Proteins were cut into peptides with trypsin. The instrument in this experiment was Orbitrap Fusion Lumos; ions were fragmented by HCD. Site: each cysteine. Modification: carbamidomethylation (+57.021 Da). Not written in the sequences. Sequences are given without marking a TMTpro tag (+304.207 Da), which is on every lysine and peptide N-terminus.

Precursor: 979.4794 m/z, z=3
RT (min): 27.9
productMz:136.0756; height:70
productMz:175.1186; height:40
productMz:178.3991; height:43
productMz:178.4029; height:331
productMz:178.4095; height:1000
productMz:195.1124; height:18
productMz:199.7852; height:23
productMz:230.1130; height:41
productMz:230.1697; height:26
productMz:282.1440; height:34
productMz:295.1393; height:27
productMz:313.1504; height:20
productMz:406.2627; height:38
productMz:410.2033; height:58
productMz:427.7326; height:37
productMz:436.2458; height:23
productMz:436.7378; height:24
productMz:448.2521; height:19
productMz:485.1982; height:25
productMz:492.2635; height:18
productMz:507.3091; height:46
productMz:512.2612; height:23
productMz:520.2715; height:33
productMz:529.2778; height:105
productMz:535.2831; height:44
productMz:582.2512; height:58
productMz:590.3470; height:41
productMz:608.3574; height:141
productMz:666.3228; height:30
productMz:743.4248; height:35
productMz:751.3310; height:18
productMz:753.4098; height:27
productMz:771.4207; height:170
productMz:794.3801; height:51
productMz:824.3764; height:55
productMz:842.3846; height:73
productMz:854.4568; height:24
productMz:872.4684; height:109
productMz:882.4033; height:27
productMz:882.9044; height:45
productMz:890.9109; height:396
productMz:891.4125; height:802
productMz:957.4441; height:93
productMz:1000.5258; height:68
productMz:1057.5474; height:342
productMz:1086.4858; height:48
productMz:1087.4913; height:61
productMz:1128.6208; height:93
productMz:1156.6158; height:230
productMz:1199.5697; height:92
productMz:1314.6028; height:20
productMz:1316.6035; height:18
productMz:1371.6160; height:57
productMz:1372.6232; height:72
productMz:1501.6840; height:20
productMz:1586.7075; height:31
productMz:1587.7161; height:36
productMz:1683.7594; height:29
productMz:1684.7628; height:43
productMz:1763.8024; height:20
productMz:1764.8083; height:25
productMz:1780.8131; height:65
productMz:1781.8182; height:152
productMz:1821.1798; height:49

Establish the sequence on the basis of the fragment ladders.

The uncharged mass of the precursor at m/z 979.4794 (3+) is 2935.416 Da.

From the C-terminus, the y series, with water plus one proton (19.018) as its origin:
y1 175.1186: +156.1008 = R
y(n) 448.2521: +273.1335 = possibly C(+57.02) + L/I
y(n) 535.2831: +87.0310 = S
y(n) 666.3228: +131.0397 = M
y(n) 794.3801: +128.0573 = Q
y(n) 957.4441: +163.0640 = Y
y(n) 1086.4858: +129.0417 = E
y(n) 1199.5697: +113.0839 = L/I
y(n) 1314.6028: +115.0331 = D
y(n) 1371.6160: +57.0132 = G
y(n) 1586.7075: +215.0915 = possibly N + T, or Q + S
y(n) 1683.7594: +97.0519 = P
y(n) 1780.8131: +97.0537 = P
From the final y ion to the full peptide (MH+): 1155.61 = a gap of unknown composition

b ladder from the N-terminus, baseline proton = 1.007:
b1 406.2627: +405.2554 = T with the terminal +304.21
b2 507.3091: +101.0464 = T
b3 608.3574: +101.0483 = T
b4 771.4207: +163.0633 = Y
b5 872.4684: +101.0477 = T
b6 1000.5258: +128.0574 = Q
b7 1057.5474: +57.0216 = G
b8 1156.6158: +99.0684 = V

Sequence with mass gaps: TTTYTQGVPP[gap 215.0915]GDLEYQMS[gap 273.1335]R. L = Leu or Ile.

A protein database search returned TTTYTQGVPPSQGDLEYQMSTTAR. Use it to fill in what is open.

215.0915: SQ, 215.091 by calculation
273.1335: TTA, 273.132 by calculation
Calculated mass 2935.419 Da; observed 2935.416 Da.

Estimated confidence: 0.99
Peak identities:
m/z 136.0756: imm Y
m/z 175.1186: y1
m/z 195.1124: internal PP
m/z 230.1130: internal TQ
m/z 282.1440: internal PPS
m/z 295.1393: internal PSQ-H2O
m/z 313.1504: internal PSQ
m/z 406.2627: b1
m/z 410.2033: internal PPSQ
m/z 448.2521: y4
m/z 485.1982: internal PSQGD
m/z 507.3091: b2
m/z 535.2831: y5
m/z 582.2512: internal PPSQGD
m/z 590.3470: b3-H2O
m/z 608.3574: b3
m/z 666.3228: y6
m/z 743.4248: a4
m/z 753.4098: b4-H2O
m/z 771.4207: b4
m/z 794.3801: y7
m/z 842.3846: y15++
m/z 854.4568: b5-H2O
m/z 872.4684: b5
m/z 882.4033: y16-NH3++
m/z 882.9044: y16-NH3++ iso1
m/z 890.9109: y16++
m/z 891.4125: y16++ iso1
m/z 957.4441: y8
m/z 1000.5258: b6
m/z 1057.5474: b7
m/z 1086.4858: y9
m/z 1087.4913: y9 iso1
m/z 1128.6208: a8
m/z 1156.6158: b8
m/z 1199.5697: y10
m/z 1314.6028: y11
m/z 1371.6160: y12
m/z 1372.6232: y12 iso1
m/z 1586.7075: y14
m/z 1587.7161: y14 iso1
m/z 1683.7594: y15
m/z 1684.7628: y15 iso1
m/z 1763.8024: y16-NH3
m/z 1764.8083: y16-NH3 iso1
m/z 1780.8131: y16